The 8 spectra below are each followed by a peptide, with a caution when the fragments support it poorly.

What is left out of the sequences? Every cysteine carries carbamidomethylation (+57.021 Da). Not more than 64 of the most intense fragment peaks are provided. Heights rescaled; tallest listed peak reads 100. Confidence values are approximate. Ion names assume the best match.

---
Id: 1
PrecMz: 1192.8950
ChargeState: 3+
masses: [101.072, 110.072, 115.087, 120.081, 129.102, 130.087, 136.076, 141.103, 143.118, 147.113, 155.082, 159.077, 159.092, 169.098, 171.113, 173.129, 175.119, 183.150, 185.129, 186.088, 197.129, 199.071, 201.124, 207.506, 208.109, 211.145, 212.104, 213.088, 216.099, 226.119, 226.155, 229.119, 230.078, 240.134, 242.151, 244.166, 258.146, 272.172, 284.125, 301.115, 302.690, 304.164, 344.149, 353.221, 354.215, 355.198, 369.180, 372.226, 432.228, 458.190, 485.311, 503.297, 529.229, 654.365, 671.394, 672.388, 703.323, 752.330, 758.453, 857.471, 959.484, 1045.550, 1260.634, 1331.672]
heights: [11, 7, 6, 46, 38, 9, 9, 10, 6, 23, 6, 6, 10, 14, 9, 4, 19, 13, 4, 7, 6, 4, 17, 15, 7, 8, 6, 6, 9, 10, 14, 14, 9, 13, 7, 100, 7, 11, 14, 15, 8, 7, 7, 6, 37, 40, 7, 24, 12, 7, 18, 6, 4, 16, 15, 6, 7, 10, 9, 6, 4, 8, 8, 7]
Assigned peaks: y1 = 147.113, y2 = 244.166, y3 = 372.226, y4 = 485.311, y5 = 671.394, y6 = 857.471, y8 = 1045.550, y10 = 1260.634, y11 = 1331.672, b6 = 752.330, y1-H2O = 129.102, y1-NH3 = 130.087, y2-H2O = 226.155, y3-H2O = 354.215, y3-NH3 = 355.198, b2-H3PO4 = 169.098, b3-H3PO4 = 284.125, b6-H3PO4 = 654.365, b13-H3PO4²⁺ = 703.323, internal-VA-CO = 143.118, internal-AS = 159.077, internal-VA = 171.113, internal-LA = 185.129, internal-AN = 186.088, internal-DL-CO = 201.124, internal-SQ = 216.099, internal-QP = 226.119, internal-DL = 229.119, internal-ND = 230.078, internal-LQ = 242.151, internal-AND = 301.115, internal-GFV = 304.164, internal-DID = 344.149, internal-FVAN = 432.228, internal-NDID = 458.190, immonium Q = 101.072, immonium F = 120.081, immonium W = 159.092
Candidates:
1. S[+79.9663]VDLTRPSM[+15.9949]ESGFVANDIDLASQSTWWLQPK as its M+2 isotope [90%]
Taxon: Neurospora crassa
Neutral mass: 3575.663 Da (M+2 peak)

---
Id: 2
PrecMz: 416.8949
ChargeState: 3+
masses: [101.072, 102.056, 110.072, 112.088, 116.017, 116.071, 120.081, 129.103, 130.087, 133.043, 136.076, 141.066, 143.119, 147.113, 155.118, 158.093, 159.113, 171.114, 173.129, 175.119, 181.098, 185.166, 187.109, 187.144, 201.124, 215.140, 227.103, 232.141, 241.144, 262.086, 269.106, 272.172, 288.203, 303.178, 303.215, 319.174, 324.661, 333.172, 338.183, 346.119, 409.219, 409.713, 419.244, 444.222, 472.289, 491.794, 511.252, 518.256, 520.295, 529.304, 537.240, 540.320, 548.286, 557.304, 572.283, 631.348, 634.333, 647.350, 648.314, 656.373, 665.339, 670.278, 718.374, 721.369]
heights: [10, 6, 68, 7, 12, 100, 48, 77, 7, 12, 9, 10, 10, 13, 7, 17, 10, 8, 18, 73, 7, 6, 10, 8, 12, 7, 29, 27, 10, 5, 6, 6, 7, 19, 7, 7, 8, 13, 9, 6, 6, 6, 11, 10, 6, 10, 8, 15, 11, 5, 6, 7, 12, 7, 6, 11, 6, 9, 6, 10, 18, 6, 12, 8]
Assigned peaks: y1 = 116.071, b6 = 665.339, b6²⁺ = 333.172, y2-NH3 = 227.103, b5-NH3 = 511.252, b6-NH3 = 648.314, b6-NH3²⁺ = 324.661, b8-H2O²⁺ = 409.219, b8-NH3²⁺ = 409.713, immonium Q = 101.072, immonium H = 110.072
Candidates:
1. KADVNHLGLGQP [60%]
2. none of these [40%]
Neutral mass: 1247.663 Da

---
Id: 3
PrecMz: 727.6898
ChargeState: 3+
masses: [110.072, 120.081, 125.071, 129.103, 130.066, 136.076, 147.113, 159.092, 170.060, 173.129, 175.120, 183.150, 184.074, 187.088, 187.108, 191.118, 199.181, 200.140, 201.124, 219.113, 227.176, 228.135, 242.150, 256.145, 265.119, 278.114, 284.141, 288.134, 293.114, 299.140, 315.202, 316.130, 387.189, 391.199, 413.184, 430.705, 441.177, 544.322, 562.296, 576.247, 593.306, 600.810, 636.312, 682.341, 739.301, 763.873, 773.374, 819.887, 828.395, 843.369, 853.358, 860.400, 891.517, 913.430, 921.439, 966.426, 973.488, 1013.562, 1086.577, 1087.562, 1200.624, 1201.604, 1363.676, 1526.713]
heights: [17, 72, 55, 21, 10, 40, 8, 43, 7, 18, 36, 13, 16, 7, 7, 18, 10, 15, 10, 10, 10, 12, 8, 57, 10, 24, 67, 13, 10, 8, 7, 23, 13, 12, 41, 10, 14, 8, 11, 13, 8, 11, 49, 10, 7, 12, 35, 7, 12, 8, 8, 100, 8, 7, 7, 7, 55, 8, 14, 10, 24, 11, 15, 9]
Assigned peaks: y1 = 175.120, y5 = 636.312, y6 = 773.374, y6²⁺ = 387.189, y7 = 860.400, y7²⁺ = 430.705, y8 = 973.488, y9 = 1086.577, y10 = 1200.624, y10²⁺ = 600.810, y11 = 1363.676, y11²⁺ = 682.341, y12²⁺ = 763.873, y13²⁺ = 828.395, y14²⁺ = 921.439, b3 = 242.150, y7-NH3 = 843.369, y13-NH3²⁺ = 819.887, internal-IS-CO = 173.129, internal-LI-CO = 199.181, internal-NL-CO = 200.140, internal-IS = 201.124, internal-LI = 227.176, internal-NL = 228.135, internal-PW-CO = 256.145, internal-EY-CO = 265.119, internal-YN = 278.114, internal-PW = 284.141, internal-WE-CO = 288.134, internal-EY = 293.114, internal-WE = 316.130, internal-YNL = 391.199, internal-PWE = 413.184, internal-YYN = 441.177, internal-PWEY = 576.247, internal-PWEYYN = 853.358, immonium H = 110.072, immonium F = 120.081, immonium Y = 136.076, immonium W = 159.092
Candidates:
1. AGIPWEYYNLISHGFQER as its M+1 isotope [99%]
Taxon: Neurospora crassa
Neutral mass: 2180.048 Da (M+1 peak)

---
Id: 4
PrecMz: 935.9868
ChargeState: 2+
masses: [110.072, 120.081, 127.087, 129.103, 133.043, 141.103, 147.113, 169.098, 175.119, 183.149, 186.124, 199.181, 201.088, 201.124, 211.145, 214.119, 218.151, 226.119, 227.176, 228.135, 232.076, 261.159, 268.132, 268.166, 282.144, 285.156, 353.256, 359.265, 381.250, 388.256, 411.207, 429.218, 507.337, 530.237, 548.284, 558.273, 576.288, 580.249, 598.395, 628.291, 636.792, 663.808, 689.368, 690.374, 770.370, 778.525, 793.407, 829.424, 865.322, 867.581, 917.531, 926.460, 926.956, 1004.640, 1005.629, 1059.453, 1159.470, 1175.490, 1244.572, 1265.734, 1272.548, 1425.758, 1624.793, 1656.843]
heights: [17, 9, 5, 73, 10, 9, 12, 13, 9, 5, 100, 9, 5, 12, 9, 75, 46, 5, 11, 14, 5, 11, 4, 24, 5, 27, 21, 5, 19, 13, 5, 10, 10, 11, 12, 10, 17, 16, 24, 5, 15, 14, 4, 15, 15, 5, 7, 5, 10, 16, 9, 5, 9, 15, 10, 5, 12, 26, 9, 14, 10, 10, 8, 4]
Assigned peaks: y2 = 218.151, y4 = 388.256, y6 = 598.395, y8 = 867.581, y9 = 1004.640, y12 = 1265.734, y13 = 1425.758, y14²⁺ = 793.407, y15 = 1656.843, b2 = 214.119, b3 = 285.156, b10 = 1159.470, b10²⁺ = 580.249, b11²⁺ = 636.792, b14²⁺ = 770.370, y2-NH3 = 201.124, b3-NH3 = 268.132, a2 = 186.124, prec-NH3²⁺ = 926.956, internal-LP-CO = 183.149, internal-LP = 211.145, internal-AC = 232.076, internal-PLG = 268.166, internal-LPLG = 381.250, immonium H = 110.072, immonium F = 120.081, immonium C(cam) = 133.043
Candidates:
1. NVACCGGFHRLPLGIKA as its M+1 isotope [99%]
Taxon: Neurospora crassa
Neutral mass: 1869.959 Da (M+1 peak)

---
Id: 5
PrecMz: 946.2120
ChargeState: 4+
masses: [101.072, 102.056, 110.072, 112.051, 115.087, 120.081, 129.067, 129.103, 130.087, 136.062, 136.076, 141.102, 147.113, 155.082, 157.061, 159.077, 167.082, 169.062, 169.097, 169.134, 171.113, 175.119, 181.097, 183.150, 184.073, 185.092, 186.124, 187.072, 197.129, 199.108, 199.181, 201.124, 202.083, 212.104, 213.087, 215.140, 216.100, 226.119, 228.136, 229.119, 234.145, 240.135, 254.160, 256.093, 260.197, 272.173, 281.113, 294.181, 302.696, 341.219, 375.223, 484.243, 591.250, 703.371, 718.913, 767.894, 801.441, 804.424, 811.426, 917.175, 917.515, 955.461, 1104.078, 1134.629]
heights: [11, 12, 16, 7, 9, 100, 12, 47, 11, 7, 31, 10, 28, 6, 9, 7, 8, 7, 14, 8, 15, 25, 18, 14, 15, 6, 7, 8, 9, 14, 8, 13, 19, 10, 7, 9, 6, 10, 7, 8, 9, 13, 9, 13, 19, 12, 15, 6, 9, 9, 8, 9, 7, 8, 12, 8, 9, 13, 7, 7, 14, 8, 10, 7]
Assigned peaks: y1 = 147.113, y2 = 260.197, y3 = 375.223, y7 = 801.441, b2 = 187.072, b27³⁺ = 955.461, y1-H2O = 129.103, y1-NH3 = 130.087, b2-H2O = 169.062, b3-H2O = 256.093, a1 = 102.056, a2 = 159.077, immonium Q = 101.072
Candidates:
1. EGSSDS[+79.9663]NSGIPTIGDVIDKPTRLSLMIDGQQIDIK as its M+2 isotope [15%]
2. EGSSDSNS[+79.9663]GIPTIGDVIDKPTRLSLMIDGQQIDIK as its M+2 isotope [10%]
3. EGS[+79.9663]SDSNSGIPTIGDVIDKPTRLSLMIDGQQIDIK as its M+2 isotope [10%]
4. EGSSDSN[+0.9840]SGIPTIGDVIDKPT[+79.9663]RLSLMIDGQQIDIK as its M+1 isotope [5%]
5. none of these [60%]
Neutral mass: 3780.819 Da (M+2 peak)

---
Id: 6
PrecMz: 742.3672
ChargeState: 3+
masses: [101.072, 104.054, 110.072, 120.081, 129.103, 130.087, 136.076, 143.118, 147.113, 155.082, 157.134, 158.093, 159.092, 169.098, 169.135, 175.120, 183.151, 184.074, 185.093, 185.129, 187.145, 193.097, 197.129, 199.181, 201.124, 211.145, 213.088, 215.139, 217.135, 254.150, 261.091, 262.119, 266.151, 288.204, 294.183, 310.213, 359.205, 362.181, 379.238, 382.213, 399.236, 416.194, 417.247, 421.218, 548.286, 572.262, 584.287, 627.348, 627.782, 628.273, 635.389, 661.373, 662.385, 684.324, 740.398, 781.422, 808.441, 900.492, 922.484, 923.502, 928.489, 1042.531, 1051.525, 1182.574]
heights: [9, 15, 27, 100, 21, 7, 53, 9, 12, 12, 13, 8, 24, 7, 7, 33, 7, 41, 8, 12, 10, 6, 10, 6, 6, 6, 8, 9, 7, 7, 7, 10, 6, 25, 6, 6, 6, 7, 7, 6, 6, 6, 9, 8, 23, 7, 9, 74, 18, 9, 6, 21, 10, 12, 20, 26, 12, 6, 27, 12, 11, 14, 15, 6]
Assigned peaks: y1 = 175.120, y2 = 288.204, y3 = 417.247, y4 = 548.286, y5 = 661.373, y6 = 808.441, y7 = 922.484, y8 = 1051.525, y9 = 1182.574, b3 = 399.236, b5 = 627.348, b7 = 781.422, b8 = 928.489, b9 = 1042.531, y1-NH3 = 158.093, b3-NH3 = 382.213, a8 = 900.492, internal-PG = 155.082, internal-DP-CO = 185.093, internal-DP = 213.088, internal-ME = 261.091, internal-FN = 262.119, internal-PGFN = 416.194, immonium M = 104.054, immonium F = 120.081
Candidates:
1. LRELDPGFNMENFLMELR as its M+1 isotope [99%]
Taxon: Neurospora crassa
Neutral mass: 2224.080 Da (M+1 peak)

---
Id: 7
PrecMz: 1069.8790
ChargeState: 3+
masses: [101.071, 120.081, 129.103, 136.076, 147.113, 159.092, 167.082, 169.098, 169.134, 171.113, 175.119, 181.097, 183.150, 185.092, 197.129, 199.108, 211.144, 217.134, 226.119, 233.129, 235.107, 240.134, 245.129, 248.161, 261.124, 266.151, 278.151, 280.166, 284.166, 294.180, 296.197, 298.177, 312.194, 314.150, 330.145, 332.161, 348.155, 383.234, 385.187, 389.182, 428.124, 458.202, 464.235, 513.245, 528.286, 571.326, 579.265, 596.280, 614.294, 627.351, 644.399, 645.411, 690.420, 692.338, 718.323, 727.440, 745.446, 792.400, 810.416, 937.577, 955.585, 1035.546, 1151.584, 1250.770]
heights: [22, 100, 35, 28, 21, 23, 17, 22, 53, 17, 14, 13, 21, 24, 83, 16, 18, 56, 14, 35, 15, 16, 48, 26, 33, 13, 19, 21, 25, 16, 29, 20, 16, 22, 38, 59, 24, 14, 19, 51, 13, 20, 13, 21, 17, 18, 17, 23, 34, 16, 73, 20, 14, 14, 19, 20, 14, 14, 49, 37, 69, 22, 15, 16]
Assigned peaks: y1 = 147.113, y2 = 248.161, y6 = 644.399, y7 = 745.446, y9 = 955.585, y12 = 1250.770, b2 = 199.108, b3 = 385.187, b6 = 614.294, b8 = 810.416, y1-H2O = 129.103, y7-H2O = 727.440, y9-H2O = 937.577, b2-H2O = 181.097, b6-H2O = 596.280, b8-H2O = 792.400, a2 = 171.113, internal-GAP = 226.119, internal-PSL-H2O = 280.166, internal-PVP = 294.180, internal-PVV = 296.197, internal-PSL = 298.177, internal-PIT = 312.194, internal-PYS-H2O = 330.145, internal-PYS = 348.155, internal-PYQ = 389.182, internal-PWTGA = 513.245, immonium Q = 101.071, immonium F = 120.081, immonium Y = 136.076, immonium W = 159.092
Candidates:
1. TPWTGAPVPYSPYQPFS[+79.9663]PVVPITPSLVTK as its M+1 isotope [55%]
2. TPWTGAPVPYS[+79.9663]PYQPFSPVVPITPSLVTK as its M+1 isotope [20%]
3. TPWTGAPVPY[+79.9663]SPYQPFSPVVPITPSLVTK as its M+1 isotope [5%]
4. none of these [20%]
The fragments leave the site open.
Taxon: Neurospora crassa
Neutral mass: 3206.615 Da (M+1 peak)

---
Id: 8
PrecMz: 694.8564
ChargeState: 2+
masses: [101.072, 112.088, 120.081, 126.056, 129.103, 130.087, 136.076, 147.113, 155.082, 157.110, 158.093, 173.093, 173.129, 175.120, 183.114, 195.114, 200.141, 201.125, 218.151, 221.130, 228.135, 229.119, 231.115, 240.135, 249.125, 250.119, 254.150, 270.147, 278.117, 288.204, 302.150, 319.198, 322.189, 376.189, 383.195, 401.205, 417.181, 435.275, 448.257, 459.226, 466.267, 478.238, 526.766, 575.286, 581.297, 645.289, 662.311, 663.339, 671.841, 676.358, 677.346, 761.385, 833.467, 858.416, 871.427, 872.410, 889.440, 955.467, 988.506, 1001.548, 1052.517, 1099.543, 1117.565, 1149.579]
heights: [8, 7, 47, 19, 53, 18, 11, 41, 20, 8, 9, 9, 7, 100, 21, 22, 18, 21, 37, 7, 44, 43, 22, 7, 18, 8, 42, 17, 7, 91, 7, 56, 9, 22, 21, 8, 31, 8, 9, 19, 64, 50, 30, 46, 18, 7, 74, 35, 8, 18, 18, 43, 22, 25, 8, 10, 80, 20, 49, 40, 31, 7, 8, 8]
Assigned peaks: y1 = 175.120, y5 = 575.286, y6 = 662.311, y7 = 761.385, y8 = 889.440, y9 = 988.506, y10 = 1117.565, b2 = 173.093, b4 = 401.205, y1-H2O = 157.110, y1-NH3 = 158.093, y6-NH3 = 645.289, y8-H2O = 871.427, y8-NH3 = 872.410, y10-H2O = 1099.543, b2-H2O = 155.082, b3-H2O = 254.150, b4-H2O = 383.195, immonium Q = 101.072, immonium R-NH3 = 112.088
Candidates:
1. ATVQ[+0.9840]VQVSPTSDR [95%]
Precursor error: +2.8 ppm
Taxon: Neurospora crassa
Neutral mass: 1387.698 Da

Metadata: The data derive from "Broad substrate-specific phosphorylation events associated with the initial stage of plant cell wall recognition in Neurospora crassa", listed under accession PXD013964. This sample is of Neurospora crassa origin. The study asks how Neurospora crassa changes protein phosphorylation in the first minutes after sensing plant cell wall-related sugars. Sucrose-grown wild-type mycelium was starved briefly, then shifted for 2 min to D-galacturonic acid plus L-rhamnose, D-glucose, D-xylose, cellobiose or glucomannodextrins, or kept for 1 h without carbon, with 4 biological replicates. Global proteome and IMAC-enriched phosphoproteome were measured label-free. Proteins were subjected to digestion with trypsin. Spectrometer: Q Exactive.